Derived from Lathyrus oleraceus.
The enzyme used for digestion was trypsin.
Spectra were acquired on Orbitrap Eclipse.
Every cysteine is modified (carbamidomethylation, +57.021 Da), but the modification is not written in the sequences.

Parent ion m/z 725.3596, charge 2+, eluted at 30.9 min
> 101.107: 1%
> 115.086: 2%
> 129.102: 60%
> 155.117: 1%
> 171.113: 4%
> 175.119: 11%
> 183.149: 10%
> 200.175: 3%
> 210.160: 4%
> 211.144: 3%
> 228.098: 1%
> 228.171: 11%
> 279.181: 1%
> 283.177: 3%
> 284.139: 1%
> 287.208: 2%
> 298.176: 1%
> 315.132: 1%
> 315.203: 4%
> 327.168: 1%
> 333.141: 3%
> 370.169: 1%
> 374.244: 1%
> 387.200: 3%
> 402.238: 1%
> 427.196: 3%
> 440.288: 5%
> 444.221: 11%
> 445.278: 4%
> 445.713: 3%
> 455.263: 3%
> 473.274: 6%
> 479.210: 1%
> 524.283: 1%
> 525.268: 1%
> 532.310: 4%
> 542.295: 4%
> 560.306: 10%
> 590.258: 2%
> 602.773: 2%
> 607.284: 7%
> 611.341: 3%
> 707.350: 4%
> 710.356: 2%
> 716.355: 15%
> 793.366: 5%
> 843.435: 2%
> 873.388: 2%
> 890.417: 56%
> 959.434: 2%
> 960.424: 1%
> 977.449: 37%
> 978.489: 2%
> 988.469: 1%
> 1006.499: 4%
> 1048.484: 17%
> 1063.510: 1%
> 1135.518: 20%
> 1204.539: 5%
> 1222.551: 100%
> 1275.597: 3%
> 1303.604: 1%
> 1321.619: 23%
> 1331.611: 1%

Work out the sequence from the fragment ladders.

A neutral mass of 1448.705 Da follows from the precursor at m/z 725.3596 with charge 2+.

y ions, from the C-terminus, starting at water plus a proton (19.018):
y1 175.119: +156.101 = R
y3 387.200: +212.081 = a gap, perhaps D + P
y4 444.221: +57.021 = G
y5 607.284: +163.063 = Y
y6 793.366: +186.082 = W
y7 890.417: +97.051 = P
y8 977.449: +87.032 = S
y9 1048.484: +71.035 = A
y10 1135.518: +87.034 = S
y11 1222.551: +87.033 = S
y12 1321.619: +99.068 = V
Last y ion to whole peptide (MH+): 128.09 = K

The b series is read from the N-terminus and starts from a proton (1.007):
b2 228.171: +227.164 = a gap, perhaps K + V
b3 315.203: +87.032 = S
b4 402.238: +87.035 = S
b5 473.274: +71.036 = A
b6 560.306: +87.032 = S
b8 843.435: +283.129 = a gap, perhaps P + W
b9 1006.499: +163.064 = Y
b ion 1275.597: +269.098 = a stretch that the mass alone does not identify
Mass difference, last b ion to MH+ minus H2O: 156.10 = R

Sequence with mass gaps: KVSSASPWYG[212.081 Da]R.

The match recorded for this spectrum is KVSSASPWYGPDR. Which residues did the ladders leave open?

The gap of 212.081 is PD, calculated 212.080.
Total: 1448.705 Da calculated, 1448.705 Da from the precursor.

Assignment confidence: high
Assignments: 101.11 is a1 | 175.12 is y1 | 200.18 is a2 | 210.16 is b2-18 | 211.14 is b2-17 | 228.17 is b2 | 284.14 is internal PW | 287.21 is a3 | 298.18 is b3-17 | 315.20 is b3 | 333.14 is internal SSAS | 370.17 is y3-17 | 387.20 is y3 | 402.24 is b4 | 427.20 is y4-17 | 444.22 is y4 | 445.28 is a5 | 445.71 is y7^2 | 455.26 is b5-18 | 473.27 is b5 | 532.31 is a6 | 542.30 is b6-18 | 560.31 is b6 | 590.26 is y5-17 | 602.77 is y11-18^2 | 607.28 is y5 | 716.36 is parent-18^2 | 793.37 is y6 | 843.44 is b8 | 873.39 is y7-17 | 890.42 is y7 | 959.43 is y8-18 | 960.42 is y8-17 | 977.45 is y8 | 1006.50 is b9 | 1048.48 is y9 | 1135.52 is y10 | 1204.54 is y11-18 | 1222.55 is y11 | 1275.60 is b12 | 1303.60 is y12-18 | 1321.62 is y12